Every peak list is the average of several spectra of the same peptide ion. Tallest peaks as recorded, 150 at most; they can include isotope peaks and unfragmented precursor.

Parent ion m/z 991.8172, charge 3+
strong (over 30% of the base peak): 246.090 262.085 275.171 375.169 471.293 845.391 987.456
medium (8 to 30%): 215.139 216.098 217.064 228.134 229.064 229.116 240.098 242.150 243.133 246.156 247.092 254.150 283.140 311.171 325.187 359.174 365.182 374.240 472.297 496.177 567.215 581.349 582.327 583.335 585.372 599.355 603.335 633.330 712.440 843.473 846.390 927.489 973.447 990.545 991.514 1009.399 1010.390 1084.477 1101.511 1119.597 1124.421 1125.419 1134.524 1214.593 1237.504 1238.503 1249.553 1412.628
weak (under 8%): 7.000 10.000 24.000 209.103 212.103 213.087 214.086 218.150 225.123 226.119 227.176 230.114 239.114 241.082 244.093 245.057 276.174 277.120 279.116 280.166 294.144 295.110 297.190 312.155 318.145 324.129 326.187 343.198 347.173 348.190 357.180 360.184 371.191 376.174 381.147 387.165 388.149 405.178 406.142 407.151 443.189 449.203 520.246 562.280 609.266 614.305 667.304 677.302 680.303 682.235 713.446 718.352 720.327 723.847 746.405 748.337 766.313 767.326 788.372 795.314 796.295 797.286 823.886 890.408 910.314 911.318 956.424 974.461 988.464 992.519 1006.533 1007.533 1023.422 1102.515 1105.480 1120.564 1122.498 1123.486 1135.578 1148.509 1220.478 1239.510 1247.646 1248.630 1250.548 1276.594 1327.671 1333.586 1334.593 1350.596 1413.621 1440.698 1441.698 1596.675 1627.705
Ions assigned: y2 +AR (246.156) | y6 (677.302) | y7 +A (748.337) | y8 +P (845.391) | y9 +Q (973.447) | y10 +Q (1101.511) | y11 +I (1214.593) | y12 +L (1327.671) | b2 +LD (229.116) | b6 (720.327) | b10 (1148.509) | b11 +Q (1276.594) | b12 +G (1333.586) | b12^2 (667.304) | b13^2 +L (723.847) | b14^2 +E (788.372) | b15^2 +A (823.886) | y9-17 (956.424) | y10-17 (1084.477) | y8 13C (846.390) | y9 13C (974.461) | y10 13C (1102.515) | b12 13C (1334.593)
Best match: LDN(deam)GRYPTTEQGLEALIQQPANMADAR (confidence 0.90)
Monoisotopic mass: 2972.4298 Da | Explained intensity: 15% | Bonds covered: 15 of 26

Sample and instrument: This one is from Escherichia coli. How were the ions fragmented? By HCD.